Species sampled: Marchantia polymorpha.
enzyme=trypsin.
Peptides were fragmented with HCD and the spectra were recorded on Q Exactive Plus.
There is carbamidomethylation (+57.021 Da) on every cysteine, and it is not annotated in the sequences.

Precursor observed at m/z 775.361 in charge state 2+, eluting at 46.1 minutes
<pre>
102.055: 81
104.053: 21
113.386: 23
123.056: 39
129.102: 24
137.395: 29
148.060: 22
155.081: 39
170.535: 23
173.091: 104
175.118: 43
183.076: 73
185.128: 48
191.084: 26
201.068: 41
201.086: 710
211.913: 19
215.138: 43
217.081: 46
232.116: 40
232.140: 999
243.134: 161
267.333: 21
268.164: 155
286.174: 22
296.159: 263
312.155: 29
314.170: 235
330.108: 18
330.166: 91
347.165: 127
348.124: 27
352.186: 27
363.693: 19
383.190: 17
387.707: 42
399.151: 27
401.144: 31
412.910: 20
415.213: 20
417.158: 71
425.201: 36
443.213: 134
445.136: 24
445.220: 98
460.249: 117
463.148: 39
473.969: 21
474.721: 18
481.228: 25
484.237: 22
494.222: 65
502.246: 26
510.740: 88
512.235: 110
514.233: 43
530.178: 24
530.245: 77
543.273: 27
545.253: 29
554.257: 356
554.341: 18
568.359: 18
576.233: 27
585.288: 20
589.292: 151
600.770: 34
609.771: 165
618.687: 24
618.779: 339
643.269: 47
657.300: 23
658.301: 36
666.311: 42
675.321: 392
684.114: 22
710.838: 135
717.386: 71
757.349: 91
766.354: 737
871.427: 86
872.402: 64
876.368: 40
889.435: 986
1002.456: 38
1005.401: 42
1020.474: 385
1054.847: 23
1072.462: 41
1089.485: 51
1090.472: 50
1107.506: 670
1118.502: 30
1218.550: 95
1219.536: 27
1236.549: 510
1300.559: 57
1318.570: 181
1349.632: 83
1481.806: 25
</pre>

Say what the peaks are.
- a1, 102.06
- Imm-M, 104.05
- a2, 173.09
- y1, 175.12
- b2-H2O, 183.08
- internal AI, 185.13
- b2, 201.09
- internal IE-CO, 215.14
- internal ES, 217.08
- y2, 232.14
- internal IE, 243.13
- a3, 286.17
- b3-H2O, 296.16
- internal IES-H2O, 312.16
- b3, 314.17
- internal ESM-H2O, 330.11
- internal IES, 330.17
- y3, 347.17
- internal ESM, 348.12
- y7++, 387.71
- b4-H2O, 425.20
- b4, 443.21
- y8++, 445.22
- y4, 460.25
- internal ESMN[Deamidated], 463.15
- a5, 502.25
- y9++, 510.74
- b5-H2O, 512.24
- b5, 530.25
- y10-H2O++, 545.25
- y10++, 554.26
- y5, 589.29
- y11-H2O++, 609.77
- y11++, 618.78
- b6-H2O, 643.27
- y12-H2O++, 666.31
- y12++, 675.32
- y13++, 710.84
- y6, 717.39
- parent-H2O++, 766.35
- y8-H2O, 871.43
- y8-NH3, 872.40
- y8, 889.44
- y9-H2O, 1002.46
- y9, 1020.47
- b10-H2O, 1072.46
- b10, 1090.47
- y10, 1107.51
- y11, 1236.55
- b12-H2O, 1300.56
- b12, 1318.57
- y12, 1349.63

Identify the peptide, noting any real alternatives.
- EAIESMN[Deamidated]GKELDGR, 99%

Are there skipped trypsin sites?
1, C-terminal to K9.

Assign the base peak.
The ion y2 accounts for m/z 232.140: the last 2 residues (GR), charge 1+.